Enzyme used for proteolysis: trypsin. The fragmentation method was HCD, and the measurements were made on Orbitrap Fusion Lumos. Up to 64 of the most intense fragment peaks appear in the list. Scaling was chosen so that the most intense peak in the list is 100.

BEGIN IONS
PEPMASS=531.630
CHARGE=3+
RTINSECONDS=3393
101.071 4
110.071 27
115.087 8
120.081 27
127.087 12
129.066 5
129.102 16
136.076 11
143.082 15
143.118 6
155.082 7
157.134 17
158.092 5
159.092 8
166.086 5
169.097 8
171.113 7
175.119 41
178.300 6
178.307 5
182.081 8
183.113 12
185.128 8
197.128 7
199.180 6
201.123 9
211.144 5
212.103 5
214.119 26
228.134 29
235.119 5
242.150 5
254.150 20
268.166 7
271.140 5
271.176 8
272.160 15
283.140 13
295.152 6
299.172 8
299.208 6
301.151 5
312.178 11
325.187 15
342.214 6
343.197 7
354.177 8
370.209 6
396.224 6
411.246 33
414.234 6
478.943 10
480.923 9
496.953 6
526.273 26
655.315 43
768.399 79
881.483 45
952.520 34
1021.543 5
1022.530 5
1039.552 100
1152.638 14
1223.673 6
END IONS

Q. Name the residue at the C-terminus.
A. It is arginine (R).

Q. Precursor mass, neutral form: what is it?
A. 1591.868 Da, the result of (m/z minus 1.00728) times 3.

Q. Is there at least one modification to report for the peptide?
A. No modifications to list.

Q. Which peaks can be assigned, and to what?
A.
y1+	175.119
y2+	312.178
y3+	411.246
y4+	526.273
y5+	655.315
y6+	768.399
y7+	881.483
y8+	952.520
y9+	1039.552
y10+	1152.638
y11+	1223.673
b2+	129.066
b3+	228.134
b4+	299.172
b5+	370.209
y1-NH3+	158.092
y2-NH3+	295.152
y9-H2O+	1021.543
y9-NH3+	1022.530
a2+	101.071
a4+	271.176
a5+	342.214
int. AA-CO	115.087
int. AA	143.082
int. VA-CO	143.118
int. AI-CO	157.134
int. VA	171.113
int. IS-H2O	183.113
int. AI	185.128
int. IS	201.123
int. AAA	214.119
int. VAA	242.150
int. AIS-H2O	254.150
int. AIS	272.160
int. AAIS	343.197
imm H	110.071

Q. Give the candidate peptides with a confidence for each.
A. AGVAAAISAILEDVHR
Match confidence: confident

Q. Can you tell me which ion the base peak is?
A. mz=1039.552; ion=y9+; description=the last 9 residues (SAILEDVHR), charge 1+

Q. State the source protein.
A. Bifunctional glutamate/proline--tRNA ligase (O3P69_007683, A0AAW0UY44), residues 1486 to 1501.

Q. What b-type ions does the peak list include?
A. b2, b3, b4 and b5.

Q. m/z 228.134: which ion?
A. m/z 228.134 = b3+; the first 3 residues (AGV), charge 1+.